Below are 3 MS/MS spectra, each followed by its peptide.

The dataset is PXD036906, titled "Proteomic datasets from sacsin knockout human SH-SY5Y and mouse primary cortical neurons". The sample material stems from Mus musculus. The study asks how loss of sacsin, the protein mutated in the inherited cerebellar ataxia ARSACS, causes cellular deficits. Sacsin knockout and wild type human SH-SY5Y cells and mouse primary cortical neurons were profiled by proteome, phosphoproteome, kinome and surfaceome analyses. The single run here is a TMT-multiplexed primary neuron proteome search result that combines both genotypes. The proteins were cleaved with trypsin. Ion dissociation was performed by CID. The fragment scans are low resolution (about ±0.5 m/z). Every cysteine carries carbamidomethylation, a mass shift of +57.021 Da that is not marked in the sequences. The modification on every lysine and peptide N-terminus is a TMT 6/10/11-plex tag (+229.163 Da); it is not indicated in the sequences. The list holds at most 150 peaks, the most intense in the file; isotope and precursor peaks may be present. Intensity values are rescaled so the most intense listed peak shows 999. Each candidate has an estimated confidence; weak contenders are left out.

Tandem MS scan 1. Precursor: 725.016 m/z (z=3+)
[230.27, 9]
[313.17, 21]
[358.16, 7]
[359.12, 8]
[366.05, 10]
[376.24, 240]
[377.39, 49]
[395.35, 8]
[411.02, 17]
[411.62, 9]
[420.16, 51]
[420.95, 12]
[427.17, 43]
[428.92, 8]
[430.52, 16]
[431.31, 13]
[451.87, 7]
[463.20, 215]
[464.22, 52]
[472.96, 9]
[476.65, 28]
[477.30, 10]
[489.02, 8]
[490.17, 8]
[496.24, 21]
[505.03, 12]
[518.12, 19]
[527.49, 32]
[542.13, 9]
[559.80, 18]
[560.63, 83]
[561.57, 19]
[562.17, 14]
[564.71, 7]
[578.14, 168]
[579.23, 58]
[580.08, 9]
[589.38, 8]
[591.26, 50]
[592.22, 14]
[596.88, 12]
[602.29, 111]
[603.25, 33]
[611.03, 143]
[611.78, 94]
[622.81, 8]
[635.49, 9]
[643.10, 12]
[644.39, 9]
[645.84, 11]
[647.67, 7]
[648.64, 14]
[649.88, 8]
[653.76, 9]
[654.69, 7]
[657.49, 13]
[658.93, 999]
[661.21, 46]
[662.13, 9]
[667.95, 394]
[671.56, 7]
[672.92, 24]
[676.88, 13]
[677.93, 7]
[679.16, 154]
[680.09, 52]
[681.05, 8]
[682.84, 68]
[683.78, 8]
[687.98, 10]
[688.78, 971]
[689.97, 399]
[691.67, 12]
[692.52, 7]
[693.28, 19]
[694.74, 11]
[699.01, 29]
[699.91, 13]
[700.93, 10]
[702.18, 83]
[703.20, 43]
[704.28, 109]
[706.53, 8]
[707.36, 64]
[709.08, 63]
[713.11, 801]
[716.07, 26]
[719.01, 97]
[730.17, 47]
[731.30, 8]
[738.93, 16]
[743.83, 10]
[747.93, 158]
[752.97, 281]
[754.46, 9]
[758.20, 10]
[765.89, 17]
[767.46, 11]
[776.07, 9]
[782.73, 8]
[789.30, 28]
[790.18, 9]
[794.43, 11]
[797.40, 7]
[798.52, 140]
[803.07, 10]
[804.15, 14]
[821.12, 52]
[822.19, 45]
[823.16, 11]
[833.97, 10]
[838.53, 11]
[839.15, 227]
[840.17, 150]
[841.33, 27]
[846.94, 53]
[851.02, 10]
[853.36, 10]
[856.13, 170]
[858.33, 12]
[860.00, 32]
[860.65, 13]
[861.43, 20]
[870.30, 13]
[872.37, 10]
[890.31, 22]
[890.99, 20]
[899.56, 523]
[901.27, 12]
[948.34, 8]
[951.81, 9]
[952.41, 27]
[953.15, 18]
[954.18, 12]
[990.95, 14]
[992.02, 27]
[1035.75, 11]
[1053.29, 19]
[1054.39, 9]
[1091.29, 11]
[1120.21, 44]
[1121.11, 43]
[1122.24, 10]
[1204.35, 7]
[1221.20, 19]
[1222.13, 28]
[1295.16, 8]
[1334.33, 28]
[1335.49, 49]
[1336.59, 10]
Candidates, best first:
#1 GAGCDVAMETLCTDSK (99%)
Annotation: y1 376.24 | y2 463.20 | y3 578.14 | y4 679.16 | y5 839.15 | y5^2 420.16 | y6 952.41 | y6^2 476.65 | b8^2 496.24 | b9 1120.21 | b9^2 560.63 | b10^2 611.03 | b11 1334.33 | b11^2 667.95 | b12^2 747.93 | b13^2 798.52 | b14^2 856.13 | b15^2 899.56 | y4-H2O 661.21 | b10-H2O^2 602.29 | b11-H2O^2 658.93 | b15-H2O^2 890.31 | p-H2O^3 719.01 | y1 13C 377.39 | y2 13C 464.22 | y3 13C 579.23 | y4-H2O 13C 662.13 | y4 13C 680.09 | y5 13C 840.17

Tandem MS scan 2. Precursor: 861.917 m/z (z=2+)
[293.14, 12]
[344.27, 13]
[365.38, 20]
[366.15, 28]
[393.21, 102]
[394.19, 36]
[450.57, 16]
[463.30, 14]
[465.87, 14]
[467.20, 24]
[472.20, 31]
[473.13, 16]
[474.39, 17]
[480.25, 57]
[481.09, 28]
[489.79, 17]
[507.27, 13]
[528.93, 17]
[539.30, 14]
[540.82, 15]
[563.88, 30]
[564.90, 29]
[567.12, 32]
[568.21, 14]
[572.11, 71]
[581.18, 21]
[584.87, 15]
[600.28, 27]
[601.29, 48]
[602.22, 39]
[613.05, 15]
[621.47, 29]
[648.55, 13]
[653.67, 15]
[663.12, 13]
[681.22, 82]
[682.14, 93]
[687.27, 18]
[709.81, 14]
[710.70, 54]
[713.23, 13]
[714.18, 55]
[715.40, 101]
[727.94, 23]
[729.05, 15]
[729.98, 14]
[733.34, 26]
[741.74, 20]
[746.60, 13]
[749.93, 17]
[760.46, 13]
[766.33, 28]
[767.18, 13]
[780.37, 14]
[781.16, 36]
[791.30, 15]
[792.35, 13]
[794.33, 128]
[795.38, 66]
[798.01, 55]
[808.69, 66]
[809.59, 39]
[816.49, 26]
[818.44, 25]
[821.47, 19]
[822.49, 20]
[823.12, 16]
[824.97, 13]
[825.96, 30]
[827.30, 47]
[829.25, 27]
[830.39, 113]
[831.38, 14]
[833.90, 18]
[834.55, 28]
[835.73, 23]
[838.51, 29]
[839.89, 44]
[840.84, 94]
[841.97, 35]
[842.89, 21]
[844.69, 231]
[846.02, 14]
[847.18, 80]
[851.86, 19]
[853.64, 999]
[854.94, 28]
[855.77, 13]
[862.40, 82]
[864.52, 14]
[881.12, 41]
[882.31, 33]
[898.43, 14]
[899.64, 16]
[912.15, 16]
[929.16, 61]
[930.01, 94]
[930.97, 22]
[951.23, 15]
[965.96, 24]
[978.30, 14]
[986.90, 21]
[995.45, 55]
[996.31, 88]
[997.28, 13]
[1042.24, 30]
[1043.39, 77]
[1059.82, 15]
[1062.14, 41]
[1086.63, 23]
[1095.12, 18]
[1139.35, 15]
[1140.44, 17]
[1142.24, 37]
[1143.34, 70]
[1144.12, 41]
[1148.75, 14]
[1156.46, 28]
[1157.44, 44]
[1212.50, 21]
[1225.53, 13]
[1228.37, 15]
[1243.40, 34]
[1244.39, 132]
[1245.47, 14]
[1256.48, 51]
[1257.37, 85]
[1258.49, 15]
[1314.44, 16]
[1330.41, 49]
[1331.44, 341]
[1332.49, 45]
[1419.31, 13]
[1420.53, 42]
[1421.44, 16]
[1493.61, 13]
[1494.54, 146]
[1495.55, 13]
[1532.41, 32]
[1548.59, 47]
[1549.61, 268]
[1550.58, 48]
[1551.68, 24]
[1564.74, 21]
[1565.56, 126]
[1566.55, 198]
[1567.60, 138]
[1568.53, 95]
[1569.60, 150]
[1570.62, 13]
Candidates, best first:
#1 YSSNLSNFNYER (99%)
Annotation: y3 467.20 | y4 581.18 | y9 1156.46 | y10 1243.40 | y11 1330.41 | b1 393.21 | b2 480.25 | b3 567.12 | b4 681.22 | b5 794.33 | b7 995.45 | b9 1256.48 | b11 1548.59 | a5 766.33 | b1 13C 394.19 | b3 13C 568.21 | b5 13C 795.38

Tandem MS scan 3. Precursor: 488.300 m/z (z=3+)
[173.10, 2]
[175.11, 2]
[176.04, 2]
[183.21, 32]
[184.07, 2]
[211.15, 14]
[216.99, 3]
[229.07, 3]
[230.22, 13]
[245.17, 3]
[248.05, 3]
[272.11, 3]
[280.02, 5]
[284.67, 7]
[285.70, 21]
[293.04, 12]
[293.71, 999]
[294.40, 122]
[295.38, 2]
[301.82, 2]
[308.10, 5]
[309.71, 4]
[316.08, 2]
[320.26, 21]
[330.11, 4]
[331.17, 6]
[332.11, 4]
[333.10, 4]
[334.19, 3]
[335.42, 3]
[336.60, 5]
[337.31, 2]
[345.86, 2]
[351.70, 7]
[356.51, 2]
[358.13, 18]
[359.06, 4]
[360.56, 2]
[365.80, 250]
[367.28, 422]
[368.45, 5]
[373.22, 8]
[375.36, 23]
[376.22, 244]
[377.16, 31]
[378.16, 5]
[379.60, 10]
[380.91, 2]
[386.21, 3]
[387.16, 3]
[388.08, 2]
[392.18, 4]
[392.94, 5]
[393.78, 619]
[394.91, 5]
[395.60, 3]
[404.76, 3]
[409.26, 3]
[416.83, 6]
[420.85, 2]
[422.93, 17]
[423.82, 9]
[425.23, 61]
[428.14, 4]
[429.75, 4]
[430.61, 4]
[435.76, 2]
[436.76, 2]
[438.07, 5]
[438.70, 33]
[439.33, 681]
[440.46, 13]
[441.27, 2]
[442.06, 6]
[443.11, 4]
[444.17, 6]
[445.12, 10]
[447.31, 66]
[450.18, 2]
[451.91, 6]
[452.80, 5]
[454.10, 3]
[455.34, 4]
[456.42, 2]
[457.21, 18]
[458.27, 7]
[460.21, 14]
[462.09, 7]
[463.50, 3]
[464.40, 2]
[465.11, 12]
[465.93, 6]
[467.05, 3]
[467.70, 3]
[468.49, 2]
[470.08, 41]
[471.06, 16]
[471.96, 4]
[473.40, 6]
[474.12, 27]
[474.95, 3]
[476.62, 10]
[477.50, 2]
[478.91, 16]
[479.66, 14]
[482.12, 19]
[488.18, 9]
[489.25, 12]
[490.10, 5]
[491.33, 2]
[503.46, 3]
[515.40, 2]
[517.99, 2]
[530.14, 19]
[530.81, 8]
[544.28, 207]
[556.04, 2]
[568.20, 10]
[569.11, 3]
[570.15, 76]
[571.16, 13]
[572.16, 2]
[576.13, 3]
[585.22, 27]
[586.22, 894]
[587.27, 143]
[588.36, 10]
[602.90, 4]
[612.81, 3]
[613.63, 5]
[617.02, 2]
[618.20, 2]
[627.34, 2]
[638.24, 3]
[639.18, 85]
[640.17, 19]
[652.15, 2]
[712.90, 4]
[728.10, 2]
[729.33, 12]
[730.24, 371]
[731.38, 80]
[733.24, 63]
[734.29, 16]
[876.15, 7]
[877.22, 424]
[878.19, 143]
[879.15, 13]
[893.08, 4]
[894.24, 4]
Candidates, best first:
#1 NILCFPIK (99%)
Annotation: y1 376.22 | y3 586.22 | y3^2 293.71 | y4 733.24 | y4^2 367.28 | y5^2 447.31 | b3 570.15 | b4 730.24 | b4^2 365.80 | b5 877.22 | b5^2 439.33 | b7^2 544.28 | y1 13C 377.16 | b3 13C 571.16 | y3 13C 587.27 | b4 13C 731.38 | y4 13C 734.29 | b5 13C 878.19